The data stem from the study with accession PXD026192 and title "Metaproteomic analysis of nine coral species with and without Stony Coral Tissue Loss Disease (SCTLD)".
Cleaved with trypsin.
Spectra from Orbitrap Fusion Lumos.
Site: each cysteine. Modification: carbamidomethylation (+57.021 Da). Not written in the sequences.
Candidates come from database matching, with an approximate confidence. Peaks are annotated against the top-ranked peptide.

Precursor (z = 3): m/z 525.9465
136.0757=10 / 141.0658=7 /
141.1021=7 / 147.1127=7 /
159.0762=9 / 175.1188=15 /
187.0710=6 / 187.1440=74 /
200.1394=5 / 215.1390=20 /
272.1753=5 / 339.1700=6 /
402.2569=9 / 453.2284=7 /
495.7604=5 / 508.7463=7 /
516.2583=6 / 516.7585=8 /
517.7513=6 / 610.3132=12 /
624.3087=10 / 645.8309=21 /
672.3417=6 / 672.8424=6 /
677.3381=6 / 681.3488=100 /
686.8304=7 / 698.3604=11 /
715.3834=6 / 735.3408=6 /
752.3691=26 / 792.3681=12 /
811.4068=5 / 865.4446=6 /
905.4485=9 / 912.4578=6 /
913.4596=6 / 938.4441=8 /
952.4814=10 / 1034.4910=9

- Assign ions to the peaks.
  175.1188 is y1 +R | 402.2569 is y3 +AR | 715.3834 is y6 +PTD | 495.7604 is y8 2+ +FQ | 610.3132 is y10 2+ +TQ | 645.8309 is y11 2+ +A | 681.3488 is y12 2+ +A | 215.1390 is b2 +TI | 698.3604 is y6-NH3 | 672.3417 is y12-H2O 2+ | 672.8424 is y12-NH3 2+ | 187.1440 is a2 | 159.0762 is int DA-CO | 187.0710 is int DA

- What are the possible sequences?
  {"TIAATQFQPTDARR": "99%"}